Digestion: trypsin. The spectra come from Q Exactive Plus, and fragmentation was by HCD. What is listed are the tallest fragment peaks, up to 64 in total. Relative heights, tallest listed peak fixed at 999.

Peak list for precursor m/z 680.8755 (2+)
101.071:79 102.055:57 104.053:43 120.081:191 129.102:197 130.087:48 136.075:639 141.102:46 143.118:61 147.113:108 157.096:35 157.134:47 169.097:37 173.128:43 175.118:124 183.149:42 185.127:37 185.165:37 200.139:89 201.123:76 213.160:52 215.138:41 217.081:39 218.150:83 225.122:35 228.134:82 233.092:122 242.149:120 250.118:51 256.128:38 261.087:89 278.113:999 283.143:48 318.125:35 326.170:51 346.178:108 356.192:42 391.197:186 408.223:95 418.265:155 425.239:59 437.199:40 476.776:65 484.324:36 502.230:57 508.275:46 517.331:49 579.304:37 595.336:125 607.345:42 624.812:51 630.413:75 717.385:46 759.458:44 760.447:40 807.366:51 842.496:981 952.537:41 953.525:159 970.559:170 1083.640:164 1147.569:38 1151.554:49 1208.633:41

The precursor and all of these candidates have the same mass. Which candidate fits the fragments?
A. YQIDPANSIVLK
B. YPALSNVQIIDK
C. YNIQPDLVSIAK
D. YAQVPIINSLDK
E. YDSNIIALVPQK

C, namely YNIQPDLVSIAK. Ion matches (b and y): 1 for A, 1 for B, 10 for C, 1 for D and 1 for E.

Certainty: almost certain, 99%
Fragment assignments:
278.113,b2
842.496,y8
136.075,immonium Y
129.102,y1-H2O
391.197,b3
970.559,y9
1083.640,y10
953.525,y9-NH3
418.265,y4
242.149,int IQ
147.113,y1
200.139,y2-H2O
261.087,b2-NH3
218.150,y2
228.134,int NI
101.071,immonium Q
201.123,y2-NH3
630.413,y6
476.776,y9-H2O²⁺
425.239,int PDLV
502.230,b4-NH3
213.160,int LV
250.118,a2
326.170,int PDL
517.331,y5
130.087,y1-NH3
157.134,int IA-CO
356.192,int NIQ
952.537,y9-H2O
185.127,int IA
185.165,int LV-CO